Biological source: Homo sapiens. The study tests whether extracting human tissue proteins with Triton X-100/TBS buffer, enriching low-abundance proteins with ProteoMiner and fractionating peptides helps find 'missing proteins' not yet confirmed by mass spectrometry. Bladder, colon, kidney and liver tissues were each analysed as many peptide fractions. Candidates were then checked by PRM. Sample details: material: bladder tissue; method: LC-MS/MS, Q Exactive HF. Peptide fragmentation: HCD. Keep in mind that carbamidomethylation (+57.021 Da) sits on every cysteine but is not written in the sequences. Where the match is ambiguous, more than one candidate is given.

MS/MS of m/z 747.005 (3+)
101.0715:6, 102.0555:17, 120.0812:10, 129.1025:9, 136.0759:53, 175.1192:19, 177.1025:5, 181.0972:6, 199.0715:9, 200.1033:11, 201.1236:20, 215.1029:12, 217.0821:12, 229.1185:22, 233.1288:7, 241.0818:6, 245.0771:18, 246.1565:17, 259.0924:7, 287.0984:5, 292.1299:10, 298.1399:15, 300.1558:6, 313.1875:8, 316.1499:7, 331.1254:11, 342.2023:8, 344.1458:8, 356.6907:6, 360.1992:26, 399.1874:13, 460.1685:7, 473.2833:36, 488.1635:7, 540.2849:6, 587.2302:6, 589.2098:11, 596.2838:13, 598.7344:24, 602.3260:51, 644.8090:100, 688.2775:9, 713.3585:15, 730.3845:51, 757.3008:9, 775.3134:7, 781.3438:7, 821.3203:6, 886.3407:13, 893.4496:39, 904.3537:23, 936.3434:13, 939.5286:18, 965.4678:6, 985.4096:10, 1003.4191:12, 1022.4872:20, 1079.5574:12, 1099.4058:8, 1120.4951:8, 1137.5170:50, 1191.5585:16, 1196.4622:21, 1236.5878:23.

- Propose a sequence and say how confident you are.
  Q(+0.98)SVTGGDEEVVDEYQELNAR, very strong, 99%

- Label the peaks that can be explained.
  101.0715 [imm Q], 102.0555 [a1], 136.0759 [imm Y], 175.1192 [y1], 199.0715 [b2-H2O], 201.1236 [int VT], 215.1029 [int VD], 217.0821 [b2], 229.1185 [int EV], 241.0818 [int EE-H2O], 245.0771 [int DE], 246.1565 [y2], 259.0924 [int EE], 292.1299 [int YQ], 298.1399 [b3-H2O], 316.1499 [b3], 331.1254 [int TGGD], 344.1458 [int VDE], 356.6907 [y6-H2O++], 360.1992 [y3], 399.1874 [b4-H2O], 473.2833 [y4], 602.3260 [y5], 713.3585 [y6-NH3], 730.3845 [y6], 757.3008 [b8-H2O], 775.3134 [b8], 886.3407 [b9-H2O], 893.4496 [y7], 904.3537 [b9], 985.4096 [b10-H2O], 1003.4191 [b10], 1022.4872 [y8], 1120.4951 [y9-NH3], 1137.5170 [y9], 1236.5878 [y10]

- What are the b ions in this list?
  b2, b3, b8, b9 and b10.